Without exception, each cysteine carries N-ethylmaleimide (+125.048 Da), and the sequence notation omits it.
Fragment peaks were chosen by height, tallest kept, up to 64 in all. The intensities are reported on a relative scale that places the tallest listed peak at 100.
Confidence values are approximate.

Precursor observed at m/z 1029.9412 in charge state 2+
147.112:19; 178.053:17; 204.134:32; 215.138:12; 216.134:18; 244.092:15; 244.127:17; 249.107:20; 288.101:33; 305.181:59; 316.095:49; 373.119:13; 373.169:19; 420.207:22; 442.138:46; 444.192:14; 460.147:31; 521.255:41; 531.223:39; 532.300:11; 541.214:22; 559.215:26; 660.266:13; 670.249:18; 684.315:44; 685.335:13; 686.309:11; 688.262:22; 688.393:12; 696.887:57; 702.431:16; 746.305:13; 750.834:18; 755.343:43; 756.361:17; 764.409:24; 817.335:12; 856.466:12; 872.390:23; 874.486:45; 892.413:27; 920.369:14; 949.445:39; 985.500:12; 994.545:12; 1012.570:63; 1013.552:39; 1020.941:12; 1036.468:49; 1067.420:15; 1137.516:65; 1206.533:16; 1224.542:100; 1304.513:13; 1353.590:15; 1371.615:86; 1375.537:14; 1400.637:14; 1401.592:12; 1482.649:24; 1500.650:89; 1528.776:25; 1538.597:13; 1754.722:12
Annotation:
147.112: y_1
204.134: y_2
244.127: internal-SGV
288.101: a_2
305.181: y_3
316.095: b_2
373.119: internal-CSG
373.169: internal-SGVE
420.207: y_4
442.138: b_4-H2O
460.147: b_4
521.255: y_5
531.223: a_5
559.215: b_5
660.266: a_6
670.249: b_6-H2O
684.315: y_6
686.309: y_13^2
688.262: b_6
750.834: y_14^2
755.343: y_7
872.390: y_17^2
892.413: y_8
949.445: y_9
1020.941: precursor-H2O^2
1036.468: y_10
1137.516: y_11
1206.533: y_12-H2O
1224.542: y_12
1304.513: b_12
1353.590: y_13-H2O
1371.615: y_13
1375.537: b_13
1482.649: y_14-H2O
1500.650: y_14
1538.597: b_14
Suggested sequence: SCSGVEFSTSGHAYTDTGK (prob. 99%)
Modifications: only the fixed ones | Theoretical neutral mass: 2057.8636 Da | Share of listed intensity explained: 68% | Cleavages seen: 16 of 18 | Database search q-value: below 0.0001 | Source protein: Non-selective voltage-gated ion channel VDAC3 (Vdac3, Q9R1Z0)

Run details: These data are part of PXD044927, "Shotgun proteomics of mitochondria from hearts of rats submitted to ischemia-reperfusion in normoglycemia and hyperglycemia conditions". Organism: Rattus norvegicus. Sample conditions: material: cardiac mitochondria; treatment: ex vivo ischemia-reperfusion; medium: hyperglycemic Krebs-Henseleit buffer. For digestion, trypsin was used. Acquisition instrument: Q Exactive HF.